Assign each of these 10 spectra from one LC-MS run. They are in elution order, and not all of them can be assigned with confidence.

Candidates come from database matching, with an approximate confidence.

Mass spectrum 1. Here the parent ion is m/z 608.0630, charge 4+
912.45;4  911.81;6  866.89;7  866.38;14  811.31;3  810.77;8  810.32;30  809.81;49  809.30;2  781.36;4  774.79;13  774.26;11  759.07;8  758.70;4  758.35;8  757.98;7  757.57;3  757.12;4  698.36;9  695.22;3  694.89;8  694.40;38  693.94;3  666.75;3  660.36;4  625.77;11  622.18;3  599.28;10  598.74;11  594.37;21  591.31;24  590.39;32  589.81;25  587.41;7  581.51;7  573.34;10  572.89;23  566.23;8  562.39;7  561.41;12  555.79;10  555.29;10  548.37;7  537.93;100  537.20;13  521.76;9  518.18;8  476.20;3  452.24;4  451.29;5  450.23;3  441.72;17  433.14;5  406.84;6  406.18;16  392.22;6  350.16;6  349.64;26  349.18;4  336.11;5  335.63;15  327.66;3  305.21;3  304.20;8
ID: [TMTpro]-QQHIAC[Carbamidomethyl]PSC[Carbamidomethyl]GTYN[Deamidated]K[TMTpro]R (confidence 95%)
Error: -0.3 ppm
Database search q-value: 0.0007
Order not shown by the fragments: P7-C9, G10-N13, K14-R15
Peak annotations: [(304.20, "y(2)²⁺"), (349.64, "b(3)²⁺"), (406.18, "b(4)²⁺"), (433.14, "b(1)"), (441.72, "b(5)²⁺"), (521.76, "b(6)²⁺"), (561.41, "b(2)"), (590.39, "y(2)-NH3"), (693.94, "b(9)²⁺"), (694.40, "y(9)²⁺"), (698.36, "b(3)"), (774.79, "y(10)²⁺"), (809.81, "y(11)²⁺"), (866.38, "y(12)²⁺")]

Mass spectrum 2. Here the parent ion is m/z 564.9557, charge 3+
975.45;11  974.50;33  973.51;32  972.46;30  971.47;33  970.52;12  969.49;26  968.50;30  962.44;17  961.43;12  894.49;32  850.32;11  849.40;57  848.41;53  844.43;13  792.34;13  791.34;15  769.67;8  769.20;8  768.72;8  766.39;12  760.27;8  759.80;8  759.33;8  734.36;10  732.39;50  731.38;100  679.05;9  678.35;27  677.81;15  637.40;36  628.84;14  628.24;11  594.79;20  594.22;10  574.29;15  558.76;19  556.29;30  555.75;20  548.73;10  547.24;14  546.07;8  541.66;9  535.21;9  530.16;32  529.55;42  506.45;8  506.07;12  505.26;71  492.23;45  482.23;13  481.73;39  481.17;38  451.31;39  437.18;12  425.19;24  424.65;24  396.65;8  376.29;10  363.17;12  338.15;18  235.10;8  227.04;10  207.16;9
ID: [TMTpro]-AEPEIGGC[Carbamidomethyl]HVYR via the M+1 peak (confidence 99%)
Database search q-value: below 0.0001
Order not shown by the fragments: none
Peak annotations: [(338.15, "y(2)"), (376.29, "b(1)"), (424.65, "y(7)²⁺"), (437.18, "y(3)"), (451.31, "b(6)²⁺"), (481.73, "y(8)²⁺"), (505.26, "b(2)"), (506.07, "b(2)+i"), (546.07, "y(9)²⁺"), (556.29, "y(4)-H2O"), (558.76, "precursor-H2O³⁺"), (574.29, "y(4)"), (594.22, "y(10)²⁺"), (628.24, "b(9)²⁺"), (677.81, "b(10)²⁺"), (731.38, "b(4)"), (732.39, "b(4)+i"), (734.36, "y(5)"), (759.33, "b(11)²⁺"), (791.34, "y(6)"), (844.43, "b(5)"), (848.41, "y(7)"), (961.43, "y(8)")]

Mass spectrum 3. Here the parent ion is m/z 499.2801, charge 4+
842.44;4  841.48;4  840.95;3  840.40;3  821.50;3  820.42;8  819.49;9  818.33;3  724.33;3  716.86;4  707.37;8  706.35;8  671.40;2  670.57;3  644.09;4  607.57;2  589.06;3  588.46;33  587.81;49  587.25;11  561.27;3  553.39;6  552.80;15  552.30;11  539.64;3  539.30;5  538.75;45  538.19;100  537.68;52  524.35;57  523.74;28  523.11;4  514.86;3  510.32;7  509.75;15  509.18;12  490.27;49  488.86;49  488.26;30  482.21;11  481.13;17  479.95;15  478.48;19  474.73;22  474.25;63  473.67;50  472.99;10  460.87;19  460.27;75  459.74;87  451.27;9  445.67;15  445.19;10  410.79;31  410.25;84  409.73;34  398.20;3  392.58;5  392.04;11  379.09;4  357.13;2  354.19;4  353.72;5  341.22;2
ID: [TMTpro]-SSGAVLVGAGAPPPGTHGR via the M+2 peak (confidence 90%)
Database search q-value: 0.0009
Order not shown by the fragments: S1-V5, P12-R19
Peak annotations: [(392.04, "y(13)³⁺ or b(1)"), (409.73, "y(8)²⁺"), (445.67, "y(9)²⁺"), (451.27, "a(2)"), (473.67, "y(10)²⁺"), (509.75, "y(11)²⁺"), (523.74, "b(9)²⁺"), (538.19, "y(12)²⁺"), (552.80, "b(10)²⁺"), (587.25, "y(13)²⁺"), (644.09, "y(14)²⁺"), (706.35, "b(5)"), (818.33, "y(8)"), (819.49, "b(6)")]

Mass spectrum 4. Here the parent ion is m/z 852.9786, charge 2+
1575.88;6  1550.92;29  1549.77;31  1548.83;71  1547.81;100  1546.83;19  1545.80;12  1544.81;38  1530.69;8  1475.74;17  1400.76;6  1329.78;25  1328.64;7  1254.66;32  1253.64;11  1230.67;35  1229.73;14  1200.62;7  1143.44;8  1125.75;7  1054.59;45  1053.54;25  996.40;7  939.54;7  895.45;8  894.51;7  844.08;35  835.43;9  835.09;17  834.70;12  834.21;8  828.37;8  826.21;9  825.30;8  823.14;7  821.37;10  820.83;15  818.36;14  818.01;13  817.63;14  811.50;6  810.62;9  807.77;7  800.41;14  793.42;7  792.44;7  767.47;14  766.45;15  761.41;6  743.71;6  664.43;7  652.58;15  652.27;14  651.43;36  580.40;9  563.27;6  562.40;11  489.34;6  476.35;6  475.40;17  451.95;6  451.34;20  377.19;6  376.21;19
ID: [TMTpro]-AVSTFQDAEK[TMTpro] via the M+1 peak (confidence 90%); or [TMTpro]-AVSTFQ[Deamidated]DAEK[TMTpro] (confidence 10%)
Deamidation and a 13C precursor both add about 1 Da.
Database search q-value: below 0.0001
Order not shown by the fragments: T4-F5
Peak annotations, assuming the first: [(376.21, "b(1)"), (377.19, "b(1)+i"), (451.34, "y(1)"), (475.40, "b(2)"), (476.35, "b(2)+i"), (562.40, "b(3)"), (580.40, "y(2)"), (651.43, "y(3)"), (652.27, "y(3)+i"), (766.45, "y(4)"), (792.44, "b(5)-H2O"), (793.42, "b(5)-NH3"), (810.62, "b(5)"), (894.51, "y(5)"), (1053.54, "b(7)"), (1229.73, "y(8)"), (1253.64, "b(9)"), (1328.64, "y(9)")]

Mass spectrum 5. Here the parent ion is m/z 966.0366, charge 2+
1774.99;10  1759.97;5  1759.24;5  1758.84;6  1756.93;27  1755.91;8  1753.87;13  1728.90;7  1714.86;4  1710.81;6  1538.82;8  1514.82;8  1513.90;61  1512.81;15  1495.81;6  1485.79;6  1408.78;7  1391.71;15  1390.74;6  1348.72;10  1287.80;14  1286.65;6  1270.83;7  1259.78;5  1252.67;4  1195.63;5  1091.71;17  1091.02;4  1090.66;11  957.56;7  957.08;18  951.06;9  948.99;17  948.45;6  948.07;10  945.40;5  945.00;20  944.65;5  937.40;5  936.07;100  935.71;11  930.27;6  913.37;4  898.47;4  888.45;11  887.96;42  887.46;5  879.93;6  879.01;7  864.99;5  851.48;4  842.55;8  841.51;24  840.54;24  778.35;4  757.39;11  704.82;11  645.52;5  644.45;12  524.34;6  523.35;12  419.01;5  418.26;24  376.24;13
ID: [TMTpro]-AFPVSQ[Deamidated]RPVPEGWR (confidence 60%); or [TMTpro]-AFPVSQRPVPEGWR via the M+1 peak (confidence 5%)
Deamidation and a 13C precursor both add about 1 Da.
Peak annotations, assuming the first: [(376.24, "b(1)"), (418.26, "y(3)"), (523.35, "b(2)"), (644.45, "y(5)"), (645.52, "y(5)+i"), (704.82, "y(12)²⁺"), (757.39, "b(11)²⁺"), (840.54, "y(7)"), (879.01, "b(13)²⁺"), (935.71, "b(6)"), (957.08, "precursor-H2O²⁺"), (1091.71, "b(7)"), (1195.63, "y(10)-NH3"), (1259.78, "a(9)"), (1270.83, "b(9)-NH3"), (1287.80, "b(9)"), (1390.74, "y(12)-H2O"), (1391.71, "y(12)-NH3"), (1408.78, "y(12)"), (1495.81, "b(11)-H2O"), (1513.90, "b(11)"), (1514.82, "b(11)+i"), (1538.82, "y(13)-NH3"), (1728.90, "a(13)"), (1756.93, "b(13)")]

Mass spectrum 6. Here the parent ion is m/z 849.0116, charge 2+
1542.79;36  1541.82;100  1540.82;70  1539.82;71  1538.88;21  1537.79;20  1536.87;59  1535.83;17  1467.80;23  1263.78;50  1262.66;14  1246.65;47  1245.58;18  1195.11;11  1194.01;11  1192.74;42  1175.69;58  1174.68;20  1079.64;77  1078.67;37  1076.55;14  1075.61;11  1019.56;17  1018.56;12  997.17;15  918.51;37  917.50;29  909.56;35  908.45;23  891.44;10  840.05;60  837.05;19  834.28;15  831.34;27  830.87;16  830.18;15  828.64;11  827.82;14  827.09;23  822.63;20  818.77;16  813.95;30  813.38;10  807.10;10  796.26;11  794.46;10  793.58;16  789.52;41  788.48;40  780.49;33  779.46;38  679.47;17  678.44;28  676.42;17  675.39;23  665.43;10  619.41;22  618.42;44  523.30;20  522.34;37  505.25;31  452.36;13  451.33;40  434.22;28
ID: [TMTpro]-EALGIETGVAK[TMTpro] via the M+1 peak (confidence 99%)
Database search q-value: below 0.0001
Order not shown by the fragments: none
Peak annotations: [(434.22, "b(1)"), (451.33, "y(1)"), (452.36, "y(1)+i"), (505.25, "b(2)"), (522.34, "y(2)"), (618.42, "b(3)"), (619.41, "b(3)+i"), (675.39, "b(4)"), (678.44, "y(4)"), (779.46, "y(5)"), (788.48, "b(5)"), (908.45, "y(6)"), (917.50, "b(6)"), (1018.56, "b(7)"), (1075.61, "b(8)"), (1078.67, "y(8)"), (1174.68, "b(9)"), (1262.66, "y(10)")]

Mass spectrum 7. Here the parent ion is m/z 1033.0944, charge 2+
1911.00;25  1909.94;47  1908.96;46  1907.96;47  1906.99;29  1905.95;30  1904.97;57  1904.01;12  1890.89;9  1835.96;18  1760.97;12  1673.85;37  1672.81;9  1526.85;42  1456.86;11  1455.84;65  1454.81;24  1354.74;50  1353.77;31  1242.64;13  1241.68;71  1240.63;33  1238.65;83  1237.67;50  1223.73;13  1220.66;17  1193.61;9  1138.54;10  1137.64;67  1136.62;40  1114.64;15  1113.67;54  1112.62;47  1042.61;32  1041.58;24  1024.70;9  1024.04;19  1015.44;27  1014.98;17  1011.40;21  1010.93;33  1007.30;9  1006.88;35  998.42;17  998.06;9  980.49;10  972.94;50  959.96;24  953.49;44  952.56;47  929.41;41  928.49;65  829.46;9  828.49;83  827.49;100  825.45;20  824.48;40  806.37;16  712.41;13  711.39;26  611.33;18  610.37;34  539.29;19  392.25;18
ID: [TMTpro]-SFATLQALTPAAAAGLTR via the M+1 peak (confidence 99%)
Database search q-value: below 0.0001
Order not shown by the fragments: P10-R18
Peak annotations: [(392.25, "b(1)"), (539.29, "b(2)"), (610.37, "b(3)"), (611.33, "b(3)+i"), (711.39, "b(4)"), (806.37, "b(5)-H2O"), (824.48, "b(5)"), (825.45, "b(5)+i"), (827.49, "y(9)"), (928.49, "y(10)"), (929.41, "y(10)+i"), (952.56, "b(6)"), (1041.58, "y(11)"), (1112.62, "y(12)"), (1136.62, "b(8)"), (1220.66, "b(9)-NH3"), (1223.73, "y(13)-NH3"), (1237.67, "b(9)"), (1240.63, "y(13)"), (1353.77, "y(14)"), (1454.81, "y(15)"), (1672.81, "y(17)"), (1760.97, "a(16)")]

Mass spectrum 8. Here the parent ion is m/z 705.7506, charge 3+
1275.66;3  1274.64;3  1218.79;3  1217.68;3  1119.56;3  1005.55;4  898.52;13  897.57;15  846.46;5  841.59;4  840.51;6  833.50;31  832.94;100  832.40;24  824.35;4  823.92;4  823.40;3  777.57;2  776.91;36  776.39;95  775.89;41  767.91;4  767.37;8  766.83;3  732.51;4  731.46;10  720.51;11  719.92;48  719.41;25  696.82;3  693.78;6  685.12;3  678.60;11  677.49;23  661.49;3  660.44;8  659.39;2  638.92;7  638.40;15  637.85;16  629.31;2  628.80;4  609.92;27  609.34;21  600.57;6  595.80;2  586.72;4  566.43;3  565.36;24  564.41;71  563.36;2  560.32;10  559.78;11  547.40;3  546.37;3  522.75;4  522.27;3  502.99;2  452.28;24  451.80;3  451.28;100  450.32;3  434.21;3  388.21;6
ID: [TMTpro]-ELLADGTGGVGYLLK[TMTpro] via the M+1 peak (confidence 99%)
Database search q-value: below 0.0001
Order not shown by the fragments: G6-G9
Peak annotations: [(434.21, "b(1)"), (451.28, "y(1)"), (522.27, "b(8)-H2O²⁺"), (546.37, "y(2)-H2O"), (559.78, "b(9)²⁺"), (564.41, "y(2)"), (565.36, "y(2)+i"), (609.34, "b(10)²⁺"), (628.80, "b(11)-H2O²⁺"), (637.85, "b(11)²⁺"), (660.44, "b(3)"), (661.49, "b(3)+i"), (677.49, "y(3)"), (678.60, "y(3)+i"), (731.46, "b(4)"), (732.51, "b(4)+i"), (767.37, "b(13)-H2O²⁺ or b(13)-NH3²⁺"), (776.39, "b(13)²⁺"), (832.94, "b(14)²⁺"), (840.51, "y(4)"), (841.59, "y(4)+i"), (846.46, "b(5)"), (897.57, "y(5)"), (1217.68, "b(10)"), (1218.79, "b(10)+i"), (1274.64, "b(11)"), (1275.66, "b(11)+i")]

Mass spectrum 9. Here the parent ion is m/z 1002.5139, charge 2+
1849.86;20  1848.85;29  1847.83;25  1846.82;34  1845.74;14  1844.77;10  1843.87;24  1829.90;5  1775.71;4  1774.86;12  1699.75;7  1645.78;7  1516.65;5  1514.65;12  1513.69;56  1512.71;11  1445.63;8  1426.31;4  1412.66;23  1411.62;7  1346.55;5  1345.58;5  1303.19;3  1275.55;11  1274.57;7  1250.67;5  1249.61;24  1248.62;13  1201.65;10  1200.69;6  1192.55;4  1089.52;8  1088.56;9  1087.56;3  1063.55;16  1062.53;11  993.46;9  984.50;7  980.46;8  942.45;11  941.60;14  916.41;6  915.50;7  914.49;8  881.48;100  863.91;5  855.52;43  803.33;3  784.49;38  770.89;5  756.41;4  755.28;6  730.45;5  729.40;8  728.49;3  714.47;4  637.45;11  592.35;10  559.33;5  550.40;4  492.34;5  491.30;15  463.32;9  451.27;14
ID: [TMTpro]-WTYGEFGEAVAELAR via the M+1 peak (confidence 90%)
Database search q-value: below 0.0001
Order not shown by the fragments: G4-E5, G7-E8, A11-R15
Peak annotations: [(463.32, "a(1)"), (491.30, "b(1)"), (492.34, "b(1)+i"), (559.33, "y(5)"), (592.35, "b(2)"), (729.40, "y(7)"), (730.45, "y(7)+i"), (755.28, "b(3)"), (756.41, "b(3)+i"), (784.49, "a(4)"), (941.60, "b(5)"), (942.45, "b(5)+i"), (1062.53, "y(10)"), (1088.56, "b(6)"), (1248.62, "y(12)"), (1274.57, "b(8)"), (1345.58, "b(9)"), (1346.55, "b(9)+i"), (1411.62, "y(13)"), (1512.71, "y(14)")]

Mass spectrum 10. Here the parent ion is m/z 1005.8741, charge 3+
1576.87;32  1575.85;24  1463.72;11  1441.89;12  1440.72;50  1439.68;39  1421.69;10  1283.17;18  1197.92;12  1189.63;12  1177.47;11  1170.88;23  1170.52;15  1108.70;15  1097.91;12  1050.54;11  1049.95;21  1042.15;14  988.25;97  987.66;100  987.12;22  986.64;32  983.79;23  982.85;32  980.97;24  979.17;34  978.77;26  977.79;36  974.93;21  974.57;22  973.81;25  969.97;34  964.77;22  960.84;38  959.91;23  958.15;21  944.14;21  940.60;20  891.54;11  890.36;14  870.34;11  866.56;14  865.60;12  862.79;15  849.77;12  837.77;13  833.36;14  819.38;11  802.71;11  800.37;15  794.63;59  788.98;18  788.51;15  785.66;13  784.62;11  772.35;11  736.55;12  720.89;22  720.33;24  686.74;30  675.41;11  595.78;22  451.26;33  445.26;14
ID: [TMTpro]-EEIFGPVIC[Carbamidomethyl]LLPYGEQDEAVK[TMTpro] via the M+1 peak (confidence 75%)
Peak annotations: [(451.26, "y(1)"), (720.33, "y(10)²⁺"), (788.51, "b(11)²⁺"), (833.36, "y(12)²⁺"), (865.60, "y(5)"), (969.97, "y(14)²⁺"), (1170.52, "y(18)²⁺"), (1189.63, "b(8)"), (1197.92, "b(18)²⁺"), (1439.68, "y(10)"), (1575.85, "b(11)")]

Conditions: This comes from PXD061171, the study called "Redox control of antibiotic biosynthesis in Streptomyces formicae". The sample comes from Streptomyces formicae. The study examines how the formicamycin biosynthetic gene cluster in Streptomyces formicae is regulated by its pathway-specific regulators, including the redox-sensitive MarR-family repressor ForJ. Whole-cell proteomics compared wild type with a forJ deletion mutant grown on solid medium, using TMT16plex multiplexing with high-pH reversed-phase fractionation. Recorded for this sample: material: whole-cell biomass; medium: SFM agar; time: 5 days growth. Digest: trypsin. Note that the data were acquired on Orbitrap Eclipse with CID fragmentation. Fragments were measured at unit resolution, so match them within 0.5 m/z.